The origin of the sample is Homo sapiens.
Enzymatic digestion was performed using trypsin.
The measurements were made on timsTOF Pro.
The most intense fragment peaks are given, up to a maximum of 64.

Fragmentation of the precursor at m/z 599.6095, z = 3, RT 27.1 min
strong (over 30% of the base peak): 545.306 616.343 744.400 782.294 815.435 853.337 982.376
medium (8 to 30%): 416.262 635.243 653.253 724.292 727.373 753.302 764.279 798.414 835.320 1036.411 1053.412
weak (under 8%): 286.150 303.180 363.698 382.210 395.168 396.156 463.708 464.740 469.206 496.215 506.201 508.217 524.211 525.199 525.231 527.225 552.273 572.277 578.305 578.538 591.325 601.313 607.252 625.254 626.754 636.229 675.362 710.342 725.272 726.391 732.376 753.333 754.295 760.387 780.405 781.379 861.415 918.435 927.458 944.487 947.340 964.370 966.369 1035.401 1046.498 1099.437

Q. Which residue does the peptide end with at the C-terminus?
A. R, arginine.

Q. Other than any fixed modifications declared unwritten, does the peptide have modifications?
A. Negative.

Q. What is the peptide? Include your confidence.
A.
- EQHEEEAEAQAELQR - 99%

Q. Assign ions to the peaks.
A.
m/z 286.150: y2-NH3
m/z 303.180: y2
m/z 363.698: y6-H2O++
m/z 395.168: b3
m/z 416.262: y3
m/z 496.215: a4
m/z 506.201: b4-H2O
m/z 524.211: b4
m/z 545.306: y4
m/z 616.343: y5
m/z 625.254: a5
m/z 626.754: b11++
m/z 635.243: b5-H2O
m/z 636.229: b5-NH3
m/z 653.253: b5
m/z 726.391: y6-H2O
m/z 727.373: y6-NH3
m/z 744.400: y6
m/z 764.279: b6-H2O
m/z 782.294: b6
m/z 798.414: y7-NH3
m/z 815.435: y7
m/z 835.320: b7-H2O
m/z 853.337: b7
m/z 927.458: y8-NH3
m/z 944.487: y8
m/z 964.370: b8-H2O
m/z 982.376: b8
m/z 1035.401: b9-H2O
m/z 1053.412: b9

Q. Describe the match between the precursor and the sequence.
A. Calculation gives m/z 599.6064, hence an error of +5.2 ppm.

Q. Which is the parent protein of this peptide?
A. Myosin-7B (MYH7B, A7E2Y1), residues 1394 to 1408.

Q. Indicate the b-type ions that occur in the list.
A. b3, b4, b5, b6, b7, b8, b9 and b11.